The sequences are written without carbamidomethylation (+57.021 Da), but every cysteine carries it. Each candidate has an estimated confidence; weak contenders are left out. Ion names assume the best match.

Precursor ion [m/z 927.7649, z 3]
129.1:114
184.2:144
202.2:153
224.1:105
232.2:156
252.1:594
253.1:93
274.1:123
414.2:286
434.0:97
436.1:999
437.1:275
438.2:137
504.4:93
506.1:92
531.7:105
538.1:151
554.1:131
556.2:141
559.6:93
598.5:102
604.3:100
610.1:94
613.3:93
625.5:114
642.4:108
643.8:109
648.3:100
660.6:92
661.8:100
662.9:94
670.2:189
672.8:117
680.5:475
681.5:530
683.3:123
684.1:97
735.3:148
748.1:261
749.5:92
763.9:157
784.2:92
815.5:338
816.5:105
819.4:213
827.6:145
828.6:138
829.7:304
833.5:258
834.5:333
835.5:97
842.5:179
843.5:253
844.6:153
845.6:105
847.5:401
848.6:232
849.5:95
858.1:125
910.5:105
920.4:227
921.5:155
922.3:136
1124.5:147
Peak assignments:
y2 +GR	232.2
y5 +EQN[+0.9840]	604.3
y8 +GSA	819.4
y9 +T	920.4
y11 +GF	1124.5
b5	414.2
b10^2	436.1
b11^2 +H	504.4
b16^2	748.1
b17^2 +Y	829.7
b18^2 +G	858.1
y9+i	921.5
Assignment: VAGADGLKTGHTEEAGYGFTGSAEQN[+0.9840]GR [85%]
Chemical formula: C116H177N35O45
Precursor mass error: +3.3 ppm
Backbone bonds with an ion: 10 of 27
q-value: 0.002
Neutral mass: 2780.273 Da
Residues the ladder does not order: V1-D5, G6-G10, T12-G16, G21-A23, E24-N26, G27-R28

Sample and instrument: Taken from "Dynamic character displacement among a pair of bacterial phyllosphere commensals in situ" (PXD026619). The study's record names Rhizobium sp. Leaf68 and Sphingomonas sp. Leaf257. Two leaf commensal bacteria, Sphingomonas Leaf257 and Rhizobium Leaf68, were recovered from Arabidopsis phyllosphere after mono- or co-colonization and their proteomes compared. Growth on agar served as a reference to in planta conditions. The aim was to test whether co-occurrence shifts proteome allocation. Proteins were subjected to digestion with trypsin. Measured on Orbitrap Fusion (HCD). Low-resolution MS/MS; allow 0.5 m/z on fragment masses.